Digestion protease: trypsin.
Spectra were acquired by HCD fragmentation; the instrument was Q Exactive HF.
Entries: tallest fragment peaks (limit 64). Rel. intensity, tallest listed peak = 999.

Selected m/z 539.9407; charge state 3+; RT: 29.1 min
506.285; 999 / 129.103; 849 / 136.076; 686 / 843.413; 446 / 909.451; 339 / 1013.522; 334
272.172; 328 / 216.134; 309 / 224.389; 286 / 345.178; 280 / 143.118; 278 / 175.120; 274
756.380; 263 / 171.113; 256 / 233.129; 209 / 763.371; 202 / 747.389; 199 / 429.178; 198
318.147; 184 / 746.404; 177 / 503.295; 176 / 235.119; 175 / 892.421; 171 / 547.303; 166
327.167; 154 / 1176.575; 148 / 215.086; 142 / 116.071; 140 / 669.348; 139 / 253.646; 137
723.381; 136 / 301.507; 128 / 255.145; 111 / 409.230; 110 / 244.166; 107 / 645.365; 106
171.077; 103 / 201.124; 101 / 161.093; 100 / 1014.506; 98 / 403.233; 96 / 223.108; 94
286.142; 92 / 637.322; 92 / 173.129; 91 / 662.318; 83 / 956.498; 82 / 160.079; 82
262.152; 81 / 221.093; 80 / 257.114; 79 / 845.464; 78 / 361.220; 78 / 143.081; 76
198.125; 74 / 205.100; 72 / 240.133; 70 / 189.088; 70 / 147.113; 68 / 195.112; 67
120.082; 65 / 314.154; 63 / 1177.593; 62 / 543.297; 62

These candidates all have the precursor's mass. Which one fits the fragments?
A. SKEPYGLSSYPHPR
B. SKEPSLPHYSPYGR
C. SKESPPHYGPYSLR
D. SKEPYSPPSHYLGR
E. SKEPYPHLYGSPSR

Candidate A. The number of matched b and y ions is 15 for A, 5 for B, 5 for C, 6 for D and 7 for E.

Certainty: 99%
Assignments: 506.285 y(4), 136.076 imm(Y), 843.413 y(7), 1013.522 y(9), 272.172 y(2), 216.134 b(2), 345.178 b(3), 143.118 internal-GL-CO, 175.120 y(1), 756.380 y(6), 171.113 internal-GL, 318.147 internal-PYG, 235.119 internal-PH, 327.167 b(3)-H2O, 1176.575 y(10), 669.348 y(5), 253.646 y(4)²⁺, 255.145 y(2)-NH3, 409.230 y(3), 201.124 internal-LS, 637.322 y(11)²⁺, 173.129 internal-LS-CO, 662.318 b(6), 956.498 y(8), 221.093 internal-YG, 198.125 b(2)-H2O